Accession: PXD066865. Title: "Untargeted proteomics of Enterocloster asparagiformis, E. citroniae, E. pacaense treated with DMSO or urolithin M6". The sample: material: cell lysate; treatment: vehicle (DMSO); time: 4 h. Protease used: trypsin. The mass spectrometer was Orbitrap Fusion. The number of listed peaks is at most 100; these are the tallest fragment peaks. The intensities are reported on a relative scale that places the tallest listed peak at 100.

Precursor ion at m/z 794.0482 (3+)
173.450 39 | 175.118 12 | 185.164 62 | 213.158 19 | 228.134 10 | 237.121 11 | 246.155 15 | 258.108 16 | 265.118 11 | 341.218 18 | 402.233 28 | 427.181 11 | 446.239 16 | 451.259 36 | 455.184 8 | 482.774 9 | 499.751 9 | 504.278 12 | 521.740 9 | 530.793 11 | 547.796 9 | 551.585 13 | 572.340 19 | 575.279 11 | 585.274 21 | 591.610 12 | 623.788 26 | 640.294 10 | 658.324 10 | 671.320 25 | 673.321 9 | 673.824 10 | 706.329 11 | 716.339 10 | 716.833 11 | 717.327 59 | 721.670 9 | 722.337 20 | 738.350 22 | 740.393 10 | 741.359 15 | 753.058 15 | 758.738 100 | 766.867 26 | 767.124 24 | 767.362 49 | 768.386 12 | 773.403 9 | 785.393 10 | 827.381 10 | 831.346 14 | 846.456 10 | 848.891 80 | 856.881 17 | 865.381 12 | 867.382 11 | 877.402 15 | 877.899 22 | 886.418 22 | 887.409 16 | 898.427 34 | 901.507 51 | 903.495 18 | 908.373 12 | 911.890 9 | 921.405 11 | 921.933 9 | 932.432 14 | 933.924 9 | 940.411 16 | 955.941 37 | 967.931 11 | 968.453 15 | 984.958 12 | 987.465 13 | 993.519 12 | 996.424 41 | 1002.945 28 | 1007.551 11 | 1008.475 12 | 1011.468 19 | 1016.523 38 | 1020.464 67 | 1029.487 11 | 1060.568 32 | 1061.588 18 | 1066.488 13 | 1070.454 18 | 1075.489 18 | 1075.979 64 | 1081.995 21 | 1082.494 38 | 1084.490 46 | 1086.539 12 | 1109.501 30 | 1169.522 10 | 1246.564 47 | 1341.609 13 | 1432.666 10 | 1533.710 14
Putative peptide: LVQEDVYTSVHIEEYEAEAR (confidence 99%)
Mods: none
Molecular formula: C104H158N26O38
Monoisotopic mass: 2379.1230 Da
Mass error: -0.1 ppm
Cleavages seen: 16 of 19
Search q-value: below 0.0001
Measured neutral mass: 2379.123 Da
Order not shown by the fragments: L1-V2, E14-Y15, A17-E18
Marked peaks: y(1) = 175.118, a(2) = 185.164, b(2) = 213.158, y(2) = 246.155, b(3) = 341.218, y(4) = 446.239, y(5) = 575.279, y(10)^2+ = 623.788, y(11)^2+ = 673.321, y(11)^2+ M+1 = 673.824, y(12)^2+ = 716.833, y(13)^2+ = 767.362, y(14)^2+ = 848.891, y(7) = 867.382, y(15)^2+ = 898.427, y(16)^2+ = 955.941, y(8) = 996.424, y(17)-H2O^2+ = 1011.468, y(17)^2+ = 1020.464, y(18)-H2O^2+ = 1075.489, y(18)-NH3^2+ = 1075.979, y(18)^2+ = 1084.490, y(9) = 1109.501, y(10) = 1246.564, y(12) = 1432.666, y(13) = 1533.710